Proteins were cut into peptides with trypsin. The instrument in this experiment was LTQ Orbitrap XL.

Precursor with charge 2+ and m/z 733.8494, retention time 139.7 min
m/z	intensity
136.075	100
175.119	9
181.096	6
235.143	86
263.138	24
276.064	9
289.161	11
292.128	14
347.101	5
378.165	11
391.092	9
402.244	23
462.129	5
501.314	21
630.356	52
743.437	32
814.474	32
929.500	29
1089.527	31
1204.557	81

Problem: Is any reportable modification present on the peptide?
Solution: Yes, it is modified: carbamidomethylation on C4.

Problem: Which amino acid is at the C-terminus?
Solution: That is arginine (R).

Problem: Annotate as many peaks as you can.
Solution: 175.12: y1 +R; 289.16: y2 +N; 402.24: y3 +L; 501.31: y4 +V; 630.36: y5 +E; 743.44: y6 +I; 814.47: y7 +A; 929.50: y8 +D; 1089.53: y9 +C(cam); 1204.56: y10 +D; 263.14: b2 +VY; 378.17: b3 +D; 235.14: a2; 276.06: int. DC(cam); 347.10: int. C(cam)DA; 391.09: int. DC(cam)D; 462.13: int. DC(cam)DA; 136.08: Y immonium

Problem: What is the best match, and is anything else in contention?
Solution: VYDC(cam)DAIEVLNR
Estimated confidence: high, 99%

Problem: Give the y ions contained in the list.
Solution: y1, y2, y3, y4, y5, y6, y7, y8, y9 and y10.